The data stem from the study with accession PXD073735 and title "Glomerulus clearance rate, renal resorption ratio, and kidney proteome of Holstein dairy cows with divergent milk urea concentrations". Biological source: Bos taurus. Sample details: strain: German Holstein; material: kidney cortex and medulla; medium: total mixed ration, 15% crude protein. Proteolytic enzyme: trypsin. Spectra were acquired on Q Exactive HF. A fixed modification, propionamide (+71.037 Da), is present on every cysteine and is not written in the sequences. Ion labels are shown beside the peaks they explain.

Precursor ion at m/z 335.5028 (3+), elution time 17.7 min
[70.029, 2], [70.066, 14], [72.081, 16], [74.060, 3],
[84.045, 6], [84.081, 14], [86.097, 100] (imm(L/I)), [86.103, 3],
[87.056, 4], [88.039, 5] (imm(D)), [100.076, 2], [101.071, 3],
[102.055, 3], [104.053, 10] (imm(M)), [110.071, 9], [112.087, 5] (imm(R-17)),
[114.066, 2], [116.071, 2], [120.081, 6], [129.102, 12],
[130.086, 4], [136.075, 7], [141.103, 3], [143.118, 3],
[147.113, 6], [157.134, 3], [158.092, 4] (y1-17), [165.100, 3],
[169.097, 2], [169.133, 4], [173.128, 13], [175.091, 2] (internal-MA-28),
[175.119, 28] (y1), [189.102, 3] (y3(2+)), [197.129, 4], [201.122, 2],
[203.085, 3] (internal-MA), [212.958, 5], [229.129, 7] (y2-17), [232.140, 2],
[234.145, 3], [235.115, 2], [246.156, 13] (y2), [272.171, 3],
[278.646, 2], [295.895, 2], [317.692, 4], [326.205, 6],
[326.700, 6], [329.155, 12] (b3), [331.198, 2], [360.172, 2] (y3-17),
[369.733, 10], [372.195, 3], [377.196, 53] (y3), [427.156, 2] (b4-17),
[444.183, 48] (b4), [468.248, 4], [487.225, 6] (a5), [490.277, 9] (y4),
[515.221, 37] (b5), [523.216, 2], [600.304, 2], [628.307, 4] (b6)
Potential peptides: {"RGN[Deamidated]DAIMAR": 0.98}
Molecular formula: C39H69N15O14S
Monoisotopic mass: 1003.4869 Da
Precursor mass error: -0.3 ppm
Intensity explained: 63%
Bond coverage: 6 of 8
Source protein: Cytoplasmic aconitate hydratase (ACO1, Q0VCU1)
Position in protein: 713-721
Organism: Bos taurus
Neutral mass: 1003.487 Da
Order not fixed by the main ion series: R1-N3